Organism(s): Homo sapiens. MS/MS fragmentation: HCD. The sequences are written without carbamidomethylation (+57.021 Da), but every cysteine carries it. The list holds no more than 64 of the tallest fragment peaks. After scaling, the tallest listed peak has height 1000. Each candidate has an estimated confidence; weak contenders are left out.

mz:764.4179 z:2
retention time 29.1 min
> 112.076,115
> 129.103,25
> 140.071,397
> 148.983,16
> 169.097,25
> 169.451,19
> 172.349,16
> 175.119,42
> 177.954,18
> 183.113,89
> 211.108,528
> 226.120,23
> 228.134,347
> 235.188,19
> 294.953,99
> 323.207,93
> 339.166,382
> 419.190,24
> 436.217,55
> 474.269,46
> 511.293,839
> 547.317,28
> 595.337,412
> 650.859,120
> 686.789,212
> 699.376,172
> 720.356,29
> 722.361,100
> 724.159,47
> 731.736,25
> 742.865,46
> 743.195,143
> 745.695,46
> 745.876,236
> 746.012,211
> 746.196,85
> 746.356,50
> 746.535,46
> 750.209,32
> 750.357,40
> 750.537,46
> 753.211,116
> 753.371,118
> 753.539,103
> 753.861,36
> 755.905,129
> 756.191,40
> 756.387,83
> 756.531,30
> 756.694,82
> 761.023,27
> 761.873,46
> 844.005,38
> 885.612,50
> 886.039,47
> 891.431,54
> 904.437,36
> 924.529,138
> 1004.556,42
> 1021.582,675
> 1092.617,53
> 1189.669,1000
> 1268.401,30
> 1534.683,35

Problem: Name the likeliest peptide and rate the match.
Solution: [Acetyl]-PAQPAPPKPQPTTR, 0.99

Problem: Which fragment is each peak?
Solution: a1 at 112.076; b1 at 140.071; internal-PA at 169.097; y1 at 175.119; a2 at 183.113; b2 at 211.108; internal-QP at 226.120; internal-PPK at 323.207; b3 at 339.166; b4-NH3 at 419.190; b4 at 436.217; y4 at 474.269; y9²⁺ at 511.293; y11²⁺ at 595.337; y12-NH3²⁺ at 650.859; y6 at 699.376; parent-NH3²⁺ at 755.905; y8 at 924.529; y9-NH3 at 1004.556; y9 at 1021.582; y10 at 1092.617; y11 at 1189.669